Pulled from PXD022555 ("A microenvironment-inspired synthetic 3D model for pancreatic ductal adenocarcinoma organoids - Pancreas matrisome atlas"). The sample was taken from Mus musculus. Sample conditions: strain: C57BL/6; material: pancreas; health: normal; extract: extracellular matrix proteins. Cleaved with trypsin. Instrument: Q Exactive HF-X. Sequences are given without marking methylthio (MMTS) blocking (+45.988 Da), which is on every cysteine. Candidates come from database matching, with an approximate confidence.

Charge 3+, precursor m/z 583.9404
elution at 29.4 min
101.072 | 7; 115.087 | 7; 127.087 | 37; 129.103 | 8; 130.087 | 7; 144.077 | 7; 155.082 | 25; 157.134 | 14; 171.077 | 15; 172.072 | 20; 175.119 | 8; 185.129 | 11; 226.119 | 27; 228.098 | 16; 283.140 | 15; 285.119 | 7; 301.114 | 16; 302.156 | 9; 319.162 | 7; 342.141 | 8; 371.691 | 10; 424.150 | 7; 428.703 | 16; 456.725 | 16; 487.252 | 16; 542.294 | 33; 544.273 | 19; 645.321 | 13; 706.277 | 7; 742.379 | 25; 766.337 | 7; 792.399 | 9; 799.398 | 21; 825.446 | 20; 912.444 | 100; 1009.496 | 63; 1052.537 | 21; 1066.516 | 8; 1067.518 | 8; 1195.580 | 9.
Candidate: NGETGPQGPP[Oxidation]GPTGPAGDK (90%)
Modified residues: oxidation on P10
Chemical formula: C72H112N22O29
Monoisotopic mass: 1748.7966 Da
Precursor error: +1.6 ppm
Backbone bonds with an ion: 11 of 18
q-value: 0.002
Protein match: Collagen alpha-1(III) chain (Col3a1, P08121)
Organism: Mus musculus
Precursor neutral mass: 1748.799 Da
Peak assignments: 912.444 = y10; 1009.496 = y11; 127.087 = int GP-CO; 226.119 = int PQ; 742.379 = y8; 155.082 = int GP; 799.398 = y9; 172.072 = b2; 544.273 = y6; 487.252 = y5; 456.725 = y10^2+; 301.114 = b3; 171.077 = int P[Oxidation]G; 283.140 = int GPQ; 645.321 = y7; 371.691 = y8^2+; 1067.518 = y12 isotope; 1066.516 = y12; 129.103 = y1-H2O; 144.077 = a2; 101.072 = immonium Q; 130.087 = y1-NH3; 319.162 = y3